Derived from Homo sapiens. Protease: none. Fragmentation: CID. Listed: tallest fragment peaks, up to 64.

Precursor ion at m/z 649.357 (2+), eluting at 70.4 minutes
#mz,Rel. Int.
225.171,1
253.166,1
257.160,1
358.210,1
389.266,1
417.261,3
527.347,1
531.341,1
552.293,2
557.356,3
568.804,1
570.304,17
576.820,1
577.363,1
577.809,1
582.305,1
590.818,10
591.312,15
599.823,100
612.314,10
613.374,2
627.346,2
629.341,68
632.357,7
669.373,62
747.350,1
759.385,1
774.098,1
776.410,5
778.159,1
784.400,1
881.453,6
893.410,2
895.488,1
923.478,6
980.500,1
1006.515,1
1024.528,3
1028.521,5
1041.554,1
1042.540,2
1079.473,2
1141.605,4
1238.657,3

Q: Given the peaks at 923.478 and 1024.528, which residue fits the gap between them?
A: A residue mass of 101.048, that of threonine (T), matches the observed gap of 101.050.

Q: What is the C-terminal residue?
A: Valine, written V.

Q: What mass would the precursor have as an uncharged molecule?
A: Subtract 1.00728 from the m/z and multiply the result by 2: 1296.699 Da.

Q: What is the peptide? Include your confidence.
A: RLFPDFFTRV (0.99)

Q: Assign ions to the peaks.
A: 253.166: b2-NH3 | 257.160: y2-NH3 | 358.210: y3-NH3 | 389.266: a3 | 417.261: b3 | 552.293: FFTR internal | 582.305: b9-NH3++ | 590.818: b9++ | 612.314: b5-NH3 | 629.341: b5 | 669.373: y5 | 759.385: b6-NH3 | 776.410: b6 | 784.400: y6 | 881.453: y7 | 895.488: a7 | 923.478: b7 | 1006.515: b8-H2O | 1024.528: b8 | 1028.521: y8 | 1141.605: y9